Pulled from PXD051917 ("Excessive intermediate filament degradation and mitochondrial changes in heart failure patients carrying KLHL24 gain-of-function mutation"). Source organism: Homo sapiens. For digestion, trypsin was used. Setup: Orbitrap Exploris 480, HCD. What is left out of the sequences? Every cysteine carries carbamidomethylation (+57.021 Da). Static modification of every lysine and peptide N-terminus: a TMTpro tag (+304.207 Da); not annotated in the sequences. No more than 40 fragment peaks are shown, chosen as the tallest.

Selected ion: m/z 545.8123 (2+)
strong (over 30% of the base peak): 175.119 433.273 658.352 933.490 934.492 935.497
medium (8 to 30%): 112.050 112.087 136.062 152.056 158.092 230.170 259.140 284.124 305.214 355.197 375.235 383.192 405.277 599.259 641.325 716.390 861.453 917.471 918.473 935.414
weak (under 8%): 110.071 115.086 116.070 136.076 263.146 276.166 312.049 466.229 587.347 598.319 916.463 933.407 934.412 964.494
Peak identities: 175.119: y1; 276.166: y2; 375.235: y3; 658.352: y6; 433.273: b1; 587.347: b3; 716.390: b4; 158.092: y1-NH3; 259.140: y2-NH3; 641.325: y6-NH3; 405.277: a1; 284.124: internal-PGE; 383.192: internal-PGEV; 112.087: imm(R-NH3); 305.214: cleaved tag
Candidate: QPGEVTR - fairly high
Formula: C40[13C]7H80N12[15N]2O15 | Intensity explained: 42% | Bonds covered: 5 of 6 | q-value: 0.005 | Taxon: Homo sapiens